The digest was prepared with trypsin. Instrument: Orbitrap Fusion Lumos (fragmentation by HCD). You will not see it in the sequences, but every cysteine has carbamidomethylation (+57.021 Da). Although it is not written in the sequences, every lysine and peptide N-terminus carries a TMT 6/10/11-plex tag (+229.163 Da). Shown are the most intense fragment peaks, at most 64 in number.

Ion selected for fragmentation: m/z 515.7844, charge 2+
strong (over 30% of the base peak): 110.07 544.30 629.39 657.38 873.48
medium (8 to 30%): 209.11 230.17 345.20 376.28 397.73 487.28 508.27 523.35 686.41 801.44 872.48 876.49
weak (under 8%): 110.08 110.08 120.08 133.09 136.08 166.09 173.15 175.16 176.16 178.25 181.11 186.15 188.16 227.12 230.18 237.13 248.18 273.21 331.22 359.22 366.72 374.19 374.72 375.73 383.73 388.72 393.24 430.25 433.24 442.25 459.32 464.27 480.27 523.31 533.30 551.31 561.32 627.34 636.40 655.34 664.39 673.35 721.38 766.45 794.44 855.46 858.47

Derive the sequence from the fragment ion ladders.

The precursor at m/z 515.7844 with charge 2+ has a neutral mass of 1029.554 Da.

y ions read from the C-terminal end; the starting point is water plus a proton (19.018):
y1 166.09: +147.07 = F
y2 237.13: +71.04 = A
y3 374.19: +137.06 = H
Last y -> MH+ (whole peptide): 656.37 = an unresolved gap

b ions, from the N-terminus, starting at a proton (1.007):
b1 359.22: +358.21 = E with the terminal +229.16
b2 430.25: +71.03 = A
b3 487.28: +57.03 = G
b4 544.30: +57.02 = G
b5 657.38: +113.08 = L/I
b6 794.44: +137.06 = H
Interval from the last b ion to the full peptide (MH+ less H2O): 218.11 = a gap (could be A + F, in either order)

Sequence matched: EAGGLHAF (theoretical mass 1029.545 Da). Telling L from I takes more than these masses.

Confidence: 98%
What each peak is: 657.38: b5 | 110.07: Imm-H | 544.30: b4 | 629.39: a5 | 230.17: cleaved tag | 397.73: b6++ | 209.11: internal HA | 487.28: b3 | 359.22: b1 | 166.09: y1 | 430.25: b2 | 181.11: internal HA-CO | 374.19: y3 | 331.22: a1 | 120.08: Imm-F | 237.13: y2 | 388.72: b6-H2O++ | 766.45: a6 | 794.44: b6 | 433.24: b7++